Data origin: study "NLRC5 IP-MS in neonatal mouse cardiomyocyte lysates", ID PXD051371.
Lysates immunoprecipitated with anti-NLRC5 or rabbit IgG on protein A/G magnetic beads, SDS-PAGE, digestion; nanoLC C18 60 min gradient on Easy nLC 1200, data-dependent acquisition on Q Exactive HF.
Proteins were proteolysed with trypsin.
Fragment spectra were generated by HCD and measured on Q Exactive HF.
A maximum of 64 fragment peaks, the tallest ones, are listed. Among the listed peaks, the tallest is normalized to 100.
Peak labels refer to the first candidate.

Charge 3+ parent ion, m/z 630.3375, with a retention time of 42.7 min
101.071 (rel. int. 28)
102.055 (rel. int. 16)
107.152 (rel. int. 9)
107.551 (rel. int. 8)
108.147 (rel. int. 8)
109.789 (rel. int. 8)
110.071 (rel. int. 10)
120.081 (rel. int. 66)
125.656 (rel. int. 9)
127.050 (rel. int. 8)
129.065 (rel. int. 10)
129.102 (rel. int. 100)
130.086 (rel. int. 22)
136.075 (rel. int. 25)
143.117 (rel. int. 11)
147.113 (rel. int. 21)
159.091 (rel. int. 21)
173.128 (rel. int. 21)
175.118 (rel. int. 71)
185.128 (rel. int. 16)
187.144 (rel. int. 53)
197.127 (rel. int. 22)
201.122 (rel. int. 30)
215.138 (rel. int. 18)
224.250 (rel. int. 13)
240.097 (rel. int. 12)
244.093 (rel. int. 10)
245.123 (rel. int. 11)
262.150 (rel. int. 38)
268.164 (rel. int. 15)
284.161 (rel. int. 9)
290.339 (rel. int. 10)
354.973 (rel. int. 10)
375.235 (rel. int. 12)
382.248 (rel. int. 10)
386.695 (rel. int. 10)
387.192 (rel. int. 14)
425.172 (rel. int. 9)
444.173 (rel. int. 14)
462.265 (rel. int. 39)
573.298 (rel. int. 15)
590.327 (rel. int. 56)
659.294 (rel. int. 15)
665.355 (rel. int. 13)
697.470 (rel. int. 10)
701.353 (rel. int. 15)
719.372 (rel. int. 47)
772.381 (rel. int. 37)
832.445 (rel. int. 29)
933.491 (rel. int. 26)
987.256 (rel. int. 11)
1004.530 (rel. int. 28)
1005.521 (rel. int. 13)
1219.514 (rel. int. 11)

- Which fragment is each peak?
  y1 +R: 175.118
y2 +S: 262.150
y3 +I: 375.235
y4 +S: 462.265
y5 +Q: 590.327
y6 +E: 719.372
y7 +L: 832.445
y8 +T: 933.491
y9 +A: 1004.530
b2 +LS: 201.122
b7: 772.381
b7 2+: 386.695
y2-NH3: 245.123
y5-NH3: 573.298
y6-H2O: 701.353
b4-H2O: 382.248
a2: 173.128
internal IA: 185.128
internal TL-CO: 187.144
internal TL-H2O: 197.127
internal TL: 215.138
internal QD: 244.093
internal AEQD: 444.173
Imm-Q: 101.071
Imm-E: 102.055

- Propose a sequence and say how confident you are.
  LSKAEQDIATLEQSISR (almost certain)

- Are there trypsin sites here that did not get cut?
  The peptide has 1, after K3.

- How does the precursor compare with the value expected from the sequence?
  Expected m/z 630.3373; deviation +0.3 ppm.

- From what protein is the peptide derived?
  Leucine-rich repeat flightless-interacting protein 2 (Lrrfip2, Q91WK0), residues 331 to 347.

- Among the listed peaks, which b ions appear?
  b2 and b7.